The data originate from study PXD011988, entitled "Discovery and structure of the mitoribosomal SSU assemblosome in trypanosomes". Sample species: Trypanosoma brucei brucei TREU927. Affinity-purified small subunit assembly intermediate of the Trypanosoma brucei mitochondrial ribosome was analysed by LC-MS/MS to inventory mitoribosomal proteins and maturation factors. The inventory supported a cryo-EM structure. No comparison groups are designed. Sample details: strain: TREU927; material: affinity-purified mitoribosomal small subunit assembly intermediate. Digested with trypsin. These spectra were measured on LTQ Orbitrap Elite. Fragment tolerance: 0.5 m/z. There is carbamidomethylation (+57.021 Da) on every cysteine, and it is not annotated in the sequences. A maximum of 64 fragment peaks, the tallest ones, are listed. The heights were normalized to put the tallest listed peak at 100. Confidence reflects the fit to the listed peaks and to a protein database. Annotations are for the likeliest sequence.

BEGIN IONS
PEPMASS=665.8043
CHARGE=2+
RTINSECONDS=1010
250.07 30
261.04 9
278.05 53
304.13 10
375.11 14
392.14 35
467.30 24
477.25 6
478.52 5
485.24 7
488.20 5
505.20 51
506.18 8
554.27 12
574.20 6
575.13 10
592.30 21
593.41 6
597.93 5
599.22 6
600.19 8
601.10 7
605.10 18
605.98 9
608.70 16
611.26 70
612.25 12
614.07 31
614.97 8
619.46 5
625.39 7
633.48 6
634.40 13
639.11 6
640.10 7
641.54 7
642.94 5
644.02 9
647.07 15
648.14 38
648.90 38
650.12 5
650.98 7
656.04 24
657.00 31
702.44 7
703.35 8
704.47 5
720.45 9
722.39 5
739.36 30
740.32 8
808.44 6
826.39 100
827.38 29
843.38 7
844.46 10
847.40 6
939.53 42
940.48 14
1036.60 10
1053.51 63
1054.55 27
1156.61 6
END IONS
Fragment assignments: 250.07 (a2) | 261.04 (b2-NH3) | 278.05 (b2) | 304.13 (y2) | 375.11 (b3-NH3) | 392.14 (b3) | 467.30 (y3) | 477.25 (a4) | 488.20 (b4-NH3) | 505.20 (b4) | 506.18 (b4 iso1) | 554.27 (y4) | 574.20 (b5-H2O) | 592.30 (b5) | 608.70 (y10²⁺) | 611.26 (y5) | 612.25 (y5 iso1) | 657.00 (precursor-H2O²⁺) | 702.44 (b6-H2O) | 703.35 (b6-NH3) | 720.45 (b6) | 722.39 (y6-NH3) | 739.36 (y6) | 740.32 (y6 iso1) | 808.44 (y7-H2O) | 826.39 (y7) | 827.38 (y7 iso1) | 847.40 (b8-NH3) | 939.53 (y8) | 940.48 (y8 iso1) | 1053.51 (y9) | 1054.55 (y9 iso1) | 1156.61 (b10)
Interpretation: NYNLSQGSYER
Certainty: 99%
Other candidates: none
Modified residues: none
Chemical formula: C56H83N17O21
Precursor mass error: -0.7 ppm
Share of listed intensity explained: 69%
Bond coverage: 10 of 10
Order taken from the database: none